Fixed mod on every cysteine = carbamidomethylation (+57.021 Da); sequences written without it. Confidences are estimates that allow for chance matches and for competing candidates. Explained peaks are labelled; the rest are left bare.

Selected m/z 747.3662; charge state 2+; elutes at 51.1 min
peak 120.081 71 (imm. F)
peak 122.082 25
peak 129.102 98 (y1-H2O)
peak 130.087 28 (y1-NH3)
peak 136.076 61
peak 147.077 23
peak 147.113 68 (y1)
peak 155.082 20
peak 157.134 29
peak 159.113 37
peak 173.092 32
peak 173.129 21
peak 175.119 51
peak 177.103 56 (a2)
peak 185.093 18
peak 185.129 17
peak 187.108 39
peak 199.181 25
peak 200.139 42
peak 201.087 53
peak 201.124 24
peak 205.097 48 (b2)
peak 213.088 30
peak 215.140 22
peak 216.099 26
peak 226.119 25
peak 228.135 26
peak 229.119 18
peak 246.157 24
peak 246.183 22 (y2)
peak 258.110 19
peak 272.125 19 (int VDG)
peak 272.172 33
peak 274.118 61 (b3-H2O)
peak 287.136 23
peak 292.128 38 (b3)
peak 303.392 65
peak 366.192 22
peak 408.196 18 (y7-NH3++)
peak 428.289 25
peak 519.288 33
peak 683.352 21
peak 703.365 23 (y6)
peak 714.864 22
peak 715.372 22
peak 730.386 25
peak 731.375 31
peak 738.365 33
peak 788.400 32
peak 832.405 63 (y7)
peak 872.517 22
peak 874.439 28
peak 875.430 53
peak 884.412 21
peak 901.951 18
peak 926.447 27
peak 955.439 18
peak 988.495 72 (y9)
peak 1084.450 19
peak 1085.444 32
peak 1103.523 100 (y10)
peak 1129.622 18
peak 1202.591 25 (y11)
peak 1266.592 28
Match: GFSVDGVENEDVVK
ID confidence: 0.90
PTMs: none; Molecular formula: C64H100N16O25; Theoretical neutral mass: 1492.7046 Da; Precursor mass error: +8.9 ppm; Intensity explained: 37%; Backbone bonds with an ion: 8 of 13

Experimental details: Cleavage enzyme: trypsin. Fragmentation by HCD.